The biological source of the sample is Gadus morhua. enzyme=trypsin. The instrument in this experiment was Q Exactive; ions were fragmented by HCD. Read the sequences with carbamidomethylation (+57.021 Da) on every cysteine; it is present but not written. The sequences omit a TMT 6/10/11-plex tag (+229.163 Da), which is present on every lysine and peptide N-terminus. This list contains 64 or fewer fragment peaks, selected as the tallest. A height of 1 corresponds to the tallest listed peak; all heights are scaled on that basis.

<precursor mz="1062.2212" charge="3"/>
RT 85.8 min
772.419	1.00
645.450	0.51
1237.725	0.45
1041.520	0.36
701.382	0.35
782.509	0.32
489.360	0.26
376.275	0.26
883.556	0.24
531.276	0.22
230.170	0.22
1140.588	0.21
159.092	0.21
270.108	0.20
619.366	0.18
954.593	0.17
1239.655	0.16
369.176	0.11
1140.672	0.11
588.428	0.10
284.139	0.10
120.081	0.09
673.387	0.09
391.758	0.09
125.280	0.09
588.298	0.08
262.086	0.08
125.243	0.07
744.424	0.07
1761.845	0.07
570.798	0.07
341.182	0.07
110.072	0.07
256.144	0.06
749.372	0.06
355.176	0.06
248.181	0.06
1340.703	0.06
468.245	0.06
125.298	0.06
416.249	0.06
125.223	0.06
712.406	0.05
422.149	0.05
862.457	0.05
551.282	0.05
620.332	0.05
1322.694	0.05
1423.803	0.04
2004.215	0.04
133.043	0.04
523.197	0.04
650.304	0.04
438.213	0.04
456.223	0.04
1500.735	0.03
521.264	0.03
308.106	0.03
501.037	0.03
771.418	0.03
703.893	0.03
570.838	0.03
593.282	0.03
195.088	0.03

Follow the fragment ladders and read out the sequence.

Precursor at m/z 1062.2212 and 3+, hence neutral mass 3183.642 Da.

y series, C-terminal residue first, counted from water plus a proton (19.018):
y1 376.275: +357.257 = K(+229.16)
y2 489.360: +113.085 = L/I
y3 588.428: +99.068 = V
y4 645.450: +57.022 = G
y5 782.509: +137.059 = H
y6 883.556: +101.047 = T
y7 954.593: +71.037 = A
y8 1140.672: +186.079 = W
y9 1237.725: +97.053 = P
y10 1423.803: +186.078 = W
Delta mass, final y ion to intact peptide (MH+): 1760.85 = an unread stretch

Starting from a proton (1.007), the b series reads from the N-terminus:
b1 416.249: +415.242 = W with the terminal +229.16
b2 531.276: +115.027 = D
b3 588.298: +57.022 = G
b4 701.382: +113.084 = L/I
b5 772.419: +71.037 = A
b ion 1041.520: +269.101 = an unread stretch
b ion 1140.588: +99.068 = V
b ion 1239.655: +99.067 = V
b ion 1340.703: +101.048 = T
b ion 1500.735: +160.032 = C(+57.02)
b ion 1761.845: +261.110 = a mass that would fit F + N

What the steps support is WDGLA<269.101>VVTC<261.110>WPWATHGVLK; they leave the rest open. Each L may be isoleucine.

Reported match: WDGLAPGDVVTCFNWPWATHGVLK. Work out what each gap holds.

269.101: PGD, 269.101 by calculation
261.110: FN, 261.111 by calculation
Peptide mass: 3183.637 Da (calculated).

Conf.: confident
Fragment assignments:
110.072,immonium H
120.081,immonium F
133.043,immonium C(cam)
159.092,immonium W
195.088,internal-HG
230.170,intact tag
256.144,internal-WP-CO
262.086,internal-TC
270.108,internal-PGD
284.139,internal-WP
308.106,internal-CF
355.176,internal-PWA
369.176,internal-PGDV
376.275,y1
391.758,y5++
416.249,b1
422.149,internal-CFN
456.223,internal-PWAT
468.245,internal-PGDVV
489.360,y2
523.197,internal-TCFN
531.276,b2
570.838,y8++
588.298,b3
588.428,y3
593.282,internal-PWATH
619.366,y9++
645.450,y4
650.304,internal-PWATHG
673.387,a4
701.382,b4
703.893,y10-NH3++
712.406,y10++
744.424,a5
772.419,b5
782.509,y5
883.556,y6
954.593,y7
1041.520,b8
1140.588,b9
1140.672,y8
1237.725,y9
1239.655,b10
1322.694,b11-H2O
1340.703,b11
1423.803,y10
1500.735,b12
1761.845,b14